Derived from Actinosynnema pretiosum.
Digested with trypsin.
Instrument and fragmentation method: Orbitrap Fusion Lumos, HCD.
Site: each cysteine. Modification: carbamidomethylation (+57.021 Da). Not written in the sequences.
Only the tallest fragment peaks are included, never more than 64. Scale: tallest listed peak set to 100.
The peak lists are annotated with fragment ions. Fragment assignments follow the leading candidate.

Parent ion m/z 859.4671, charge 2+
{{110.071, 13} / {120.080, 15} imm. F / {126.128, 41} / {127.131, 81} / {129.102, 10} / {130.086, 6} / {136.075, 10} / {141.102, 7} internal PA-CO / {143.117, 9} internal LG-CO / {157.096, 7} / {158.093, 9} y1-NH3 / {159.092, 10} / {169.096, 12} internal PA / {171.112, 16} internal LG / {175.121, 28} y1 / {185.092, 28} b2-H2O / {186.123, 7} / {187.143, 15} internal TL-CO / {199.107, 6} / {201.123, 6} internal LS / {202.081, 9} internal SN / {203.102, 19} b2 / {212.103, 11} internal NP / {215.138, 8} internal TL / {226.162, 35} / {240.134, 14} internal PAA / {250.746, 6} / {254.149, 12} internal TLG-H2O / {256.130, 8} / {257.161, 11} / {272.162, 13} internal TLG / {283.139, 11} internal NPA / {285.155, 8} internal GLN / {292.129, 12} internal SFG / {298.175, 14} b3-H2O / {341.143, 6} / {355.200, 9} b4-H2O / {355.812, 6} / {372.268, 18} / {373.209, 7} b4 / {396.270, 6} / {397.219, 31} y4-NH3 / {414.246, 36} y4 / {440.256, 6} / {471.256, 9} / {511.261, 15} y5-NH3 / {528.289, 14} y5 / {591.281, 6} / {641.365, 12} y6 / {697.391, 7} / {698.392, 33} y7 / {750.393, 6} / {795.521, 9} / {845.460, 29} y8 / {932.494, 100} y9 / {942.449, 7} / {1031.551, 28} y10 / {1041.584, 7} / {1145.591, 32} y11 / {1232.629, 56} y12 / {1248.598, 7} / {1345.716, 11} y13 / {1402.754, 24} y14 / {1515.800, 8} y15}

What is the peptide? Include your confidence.
TTLGLSNVSFGLNPAAR
Conf.: 99%

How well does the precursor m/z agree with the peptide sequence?
The theoretical m/z is 859.4652, which gives an error of +2.2 ppm.

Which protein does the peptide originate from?
Methionine synthase (metH, A0AA45L9L7), residues 541 to 557.